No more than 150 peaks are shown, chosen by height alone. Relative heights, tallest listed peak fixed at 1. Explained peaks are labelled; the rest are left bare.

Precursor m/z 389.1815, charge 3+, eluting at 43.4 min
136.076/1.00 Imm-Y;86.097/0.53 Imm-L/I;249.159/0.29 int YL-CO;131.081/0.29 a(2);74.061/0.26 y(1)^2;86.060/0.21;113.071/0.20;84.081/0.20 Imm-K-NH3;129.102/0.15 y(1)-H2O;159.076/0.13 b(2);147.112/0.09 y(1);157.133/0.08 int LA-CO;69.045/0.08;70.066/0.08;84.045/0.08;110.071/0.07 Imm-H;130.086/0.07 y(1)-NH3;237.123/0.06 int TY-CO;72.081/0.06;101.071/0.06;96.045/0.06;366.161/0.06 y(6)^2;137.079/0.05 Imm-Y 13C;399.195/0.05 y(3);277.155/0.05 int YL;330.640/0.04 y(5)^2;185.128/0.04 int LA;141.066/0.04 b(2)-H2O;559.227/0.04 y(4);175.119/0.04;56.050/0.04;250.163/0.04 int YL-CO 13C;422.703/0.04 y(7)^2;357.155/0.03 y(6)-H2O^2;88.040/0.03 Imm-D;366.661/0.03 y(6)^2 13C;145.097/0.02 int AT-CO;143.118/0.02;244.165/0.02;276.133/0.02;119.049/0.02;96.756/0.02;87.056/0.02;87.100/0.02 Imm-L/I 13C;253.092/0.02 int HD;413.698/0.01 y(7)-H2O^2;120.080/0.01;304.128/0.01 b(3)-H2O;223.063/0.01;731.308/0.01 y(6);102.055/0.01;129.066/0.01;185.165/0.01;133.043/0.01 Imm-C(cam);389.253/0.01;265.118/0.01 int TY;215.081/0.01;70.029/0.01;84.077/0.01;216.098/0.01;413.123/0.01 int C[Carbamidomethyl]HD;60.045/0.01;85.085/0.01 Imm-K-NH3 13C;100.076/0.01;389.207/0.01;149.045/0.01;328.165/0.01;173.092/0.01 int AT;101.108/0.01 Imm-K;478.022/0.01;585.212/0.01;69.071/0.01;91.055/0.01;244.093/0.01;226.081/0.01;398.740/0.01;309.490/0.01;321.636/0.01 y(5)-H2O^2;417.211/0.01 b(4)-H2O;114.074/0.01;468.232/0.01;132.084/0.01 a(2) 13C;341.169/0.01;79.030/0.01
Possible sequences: {"GTYLATC[Carbamidomethyl]HDK": 0.99}
PTMs: carbamidomethylation on C7; Formula: C49H76N14O17S; Monoisotopic mass: 1164.5234 Da; Explained intensity: 76%; Cleavages seen: 7 of 9; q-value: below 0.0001; Measured neutral mass: 1164.523 Da; Residues whose order the peaks leave open: G1-T2, H8-D9

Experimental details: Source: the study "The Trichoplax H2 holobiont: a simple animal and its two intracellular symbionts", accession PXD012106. Derived from Trichoplax sp. H2. Peptides were produced with trypsin as the protease. The instrument in this experiment was Q Exactive; ions were fragmented by HCD.